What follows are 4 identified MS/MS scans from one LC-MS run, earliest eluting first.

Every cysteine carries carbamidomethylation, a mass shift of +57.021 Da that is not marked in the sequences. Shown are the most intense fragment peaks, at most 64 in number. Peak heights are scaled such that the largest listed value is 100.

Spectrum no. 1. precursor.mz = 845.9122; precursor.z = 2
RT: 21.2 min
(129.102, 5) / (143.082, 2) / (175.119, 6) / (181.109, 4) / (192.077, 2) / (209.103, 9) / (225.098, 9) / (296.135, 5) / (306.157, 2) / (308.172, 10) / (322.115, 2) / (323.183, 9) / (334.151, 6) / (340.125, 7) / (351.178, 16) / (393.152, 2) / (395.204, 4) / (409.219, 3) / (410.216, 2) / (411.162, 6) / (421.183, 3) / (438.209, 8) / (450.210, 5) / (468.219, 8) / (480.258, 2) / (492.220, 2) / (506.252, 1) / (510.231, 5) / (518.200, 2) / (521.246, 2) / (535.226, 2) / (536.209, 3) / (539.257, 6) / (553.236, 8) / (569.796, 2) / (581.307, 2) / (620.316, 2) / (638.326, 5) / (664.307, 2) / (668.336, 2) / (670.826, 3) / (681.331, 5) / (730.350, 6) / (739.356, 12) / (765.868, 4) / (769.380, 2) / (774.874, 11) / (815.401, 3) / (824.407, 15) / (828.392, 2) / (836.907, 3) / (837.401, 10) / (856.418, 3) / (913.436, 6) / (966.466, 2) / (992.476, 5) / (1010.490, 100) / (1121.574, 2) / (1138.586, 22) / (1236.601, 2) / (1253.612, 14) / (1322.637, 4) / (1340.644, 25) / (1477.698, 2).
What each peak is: 175.12 y1; 409.22 y3; 480.26 y4; 581.31 y5; 668.34 y6; 769.38 y7; 856.42 y8; 913.44 y9; 1010.49 y10; 1138.59 y11; 569.80 y11^2; 1253.61 y12; 1340.64 y13; 670.83 y13^2; 1477.70 y14; 739.36 y14^2; 774.87 y15^2; 143.08 b1; 351.18 b3; 438.21 b4; 553.24 b5; 681.33 b6; 992.48 y10-18; 1322.64 y13-18; 730.35 y14-18^2; 765.87 y15-18^2; 535.23 b5-18; 664.31 b6-17; 323.18 a3; 410.22 a4; 836.91 p-18^2; 837.40 p-17^2; 181.11 int. AH-28; 209.10 int. AH; 225.10 int. HS; 296.14 int. AHS; 322.12 int. HSD-18; 340.13 int. HSD; 411.16 int. AHSD; 468.22 int. HSDK
Potential peptides:
1) (carb)-VAHSDKPGSTSTASFR: 0.99

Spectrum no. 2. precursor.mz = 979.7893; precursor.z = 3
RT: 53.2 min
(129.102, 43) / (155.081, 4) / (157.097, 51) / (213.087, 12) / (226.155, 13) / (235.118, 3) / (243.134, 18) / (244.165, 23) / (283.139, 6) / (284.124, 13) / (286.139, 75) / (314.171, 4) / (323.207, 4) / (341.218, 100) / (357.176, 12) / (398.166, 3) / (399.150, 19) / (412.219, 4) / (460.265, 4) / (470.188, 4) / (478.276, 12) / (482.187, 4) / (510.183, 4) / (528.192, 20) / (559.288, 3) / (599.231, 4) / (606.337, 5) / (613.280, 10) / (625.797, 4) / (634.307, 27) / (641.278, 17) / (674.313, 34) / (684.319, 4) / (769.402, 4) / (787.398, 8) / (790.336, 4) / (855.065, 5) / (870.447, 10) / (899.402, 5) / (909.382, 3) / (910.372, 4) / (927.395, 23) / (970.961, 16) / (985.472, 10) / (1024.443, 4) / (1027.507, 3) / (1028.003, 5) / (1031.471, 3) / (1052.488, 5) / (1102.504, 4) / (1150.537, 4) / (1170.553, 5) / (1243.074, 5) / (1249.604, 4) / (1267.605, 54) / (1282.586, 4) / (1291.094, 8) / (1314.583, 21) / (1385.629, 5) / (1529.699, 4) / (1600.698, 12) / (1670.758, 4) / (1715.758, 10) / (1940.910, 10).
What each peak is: 244.17 y2; 341.22 y3; 478.28 y4; 606.34 y5; 769.40 y6; 870.45 y7; 985.47 y8; 1170.55 y10; 1267.61 y11; 634.31 y11^2; 1529.70 y13; 1715.76 y15; 1940.91 y17; 970.96 y17^2; 1027.51 y18^2; 1291.09 y23^2; 157.10 b1; 286.14 b2; 357.18 b3; 1670.76 b15; 226.16 y2-18; 323.21 y3-18; 460.27 y4-18; 1249.60 y11-18; 625.80 y11-17^2; 1282.59 y23-17^2; 129.10 a1; 155.08 int. PG; 213.09 int. PD; 235.12 int. HP; 243.13 int. EL; 283.14 int. PGQ; 284.12 int. APD; 398.17 int. DPGQ; 399.15 int. PDAD; 412.22 int. PKGE; 528.19 int. PDADE; 559.29 int. PKGEF; 641.28 int. PDADEL; 674.31 int. PKGEFD; 1028.00 y18^2+i
Potential peptides:
1) (carb)-LEAPDADELPKGEFDPGQDTYQHPPK: 0.99

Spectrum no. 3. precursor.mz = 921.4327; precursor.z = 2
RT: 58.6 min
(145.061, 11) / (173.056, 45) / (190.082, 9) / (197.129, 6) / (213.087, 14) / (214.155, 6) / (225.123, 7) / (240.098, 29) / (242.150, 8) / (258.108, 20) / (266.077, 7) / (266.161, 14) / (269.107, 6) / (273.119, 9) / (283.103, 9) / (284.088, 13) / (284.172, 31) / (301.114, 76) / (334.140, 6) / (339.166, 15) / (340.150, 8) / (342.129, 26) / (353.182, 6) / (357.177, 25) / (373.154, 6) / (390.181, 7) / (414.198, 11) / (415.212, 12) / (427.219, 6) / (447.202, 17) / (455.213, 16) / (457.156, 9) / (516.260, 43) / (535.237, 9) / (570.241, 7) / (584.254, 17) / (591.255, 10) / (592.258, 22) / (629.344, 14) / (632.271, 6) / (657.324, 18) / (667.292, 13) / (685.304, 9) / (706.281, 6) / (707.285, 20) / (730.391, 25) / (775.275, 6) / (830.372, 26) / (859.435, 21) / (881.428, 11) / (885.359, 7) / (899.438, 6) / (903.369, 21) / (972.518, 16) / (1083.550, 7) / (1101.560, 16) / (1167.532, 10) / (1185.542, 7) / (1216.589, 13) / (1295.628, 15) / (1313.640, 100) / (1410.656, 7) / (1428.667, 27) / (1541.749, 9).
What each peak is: 284.17 y2; 415.21 y3; 516.26 y4; 629.34 y5; 730.39 y6; 859.44 y7; 972.52 y8; 1101.56 y9; 1216.59 y10; 1313.64 y11; 657.32 y11^2; 1428.67 y12; 1541.75 y13; 173.06 b1; 301.11 b2; 414.20 b3; 266.16 y2-18; 1083.55 y9-18; 1295.63 y11-18; 1410.66 y12-18; 283.10 b2-18; 284.09 b2-17; 145.06 a1; 273.12 a2; 213.09 int. DP; 214.16 int. QL-28; 242.15 int. QL; 269.11 int. MH; 342.13 int. PDE; 357.18 int. QLD; 455.21 int. PDEL; 457.16 int. DPDE; 584.25 int. PDELE; 685.30 int. PDELET
Potential peptides:
1) (carb)-EQLDPDELETITMHK: 0.99

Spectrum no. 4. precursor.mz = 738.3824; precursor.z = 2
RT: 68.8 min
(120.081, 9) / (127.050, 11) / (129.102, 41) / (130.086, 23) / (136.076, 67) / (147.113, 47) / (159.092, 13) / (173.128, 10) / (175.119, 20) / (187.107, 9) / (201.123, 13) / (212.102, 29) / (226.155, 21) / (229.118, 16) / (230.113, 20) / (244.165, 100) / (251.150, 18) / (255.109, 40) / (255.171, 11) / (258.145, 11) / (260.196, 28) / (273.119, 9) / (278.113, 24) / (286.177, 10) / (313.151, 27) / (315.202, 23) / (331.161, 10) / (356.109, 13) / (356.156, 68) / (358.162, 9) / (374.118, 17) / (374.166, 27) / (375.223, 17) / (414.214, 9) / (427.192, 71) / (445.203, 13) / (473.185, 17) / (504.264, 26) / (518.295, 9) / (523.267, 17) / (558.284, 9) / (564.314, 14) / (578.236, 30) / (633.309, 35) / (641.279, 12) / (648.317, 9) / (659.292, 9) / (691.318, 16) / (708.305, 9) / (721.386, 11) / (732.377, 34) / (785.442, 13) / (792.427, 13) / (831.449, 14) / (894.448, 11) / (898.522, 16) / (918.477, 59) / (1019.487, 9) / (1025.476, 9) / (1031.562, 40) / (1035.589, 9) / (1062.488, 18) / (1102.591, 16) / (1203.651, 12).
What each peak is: 147.11 y1; 260.20 y2; 375.22 y3; 504.26 y4; 633.31 y5; 732.38 y6; 831.45 y7; 918.48 y8; 1031.56 y9; 1102.59 y10; 1203.65 y11; 273.12 b2; 374.17 b3; 445.20 b4; 558.28 b5; 129.10 y1-18; 130.09 y1-17; 255.11 b2-18; 356.16 b3-18; 427.19 b4-18; 173.13 int. IS-28; 187.11 int. SV; 201.12 int. IS; 212.10 int. QT-18; 229.12 int. VE; 230.11 int. QT; 286.18 int. TAI; 356.11 int. EED-18; 358.16 int. VEE; 374.12 int. EED; 473.19 int. VEED
Potential peptides:
1) (carb)-TQTAISVVEEDLK: 0.99

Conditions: The biological material was derived from Homo sapiens. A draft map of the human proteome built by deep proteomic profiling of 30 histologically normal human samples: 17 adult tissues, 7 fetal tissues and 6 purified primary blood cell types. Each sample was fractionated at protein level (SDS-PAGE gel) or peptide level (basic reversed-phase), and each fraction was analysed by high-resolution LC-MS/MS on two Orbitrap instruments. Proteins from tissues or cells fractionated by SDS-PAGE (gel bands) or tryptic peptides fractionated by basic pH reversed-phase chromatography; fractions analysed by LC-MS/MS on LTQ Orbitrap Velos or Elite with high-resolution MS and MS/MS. Conditions of this sample: clinical group: histologically normal; time: adult; material: CD4+ T cells; extract: basic reversed-phase peptide fractionation; method: basic reversed-phase fractionation, LTQ Orbitrap Elite; fraction: 22. Enzymatic digestion was performed using trypsin. Fragmentation by HCD.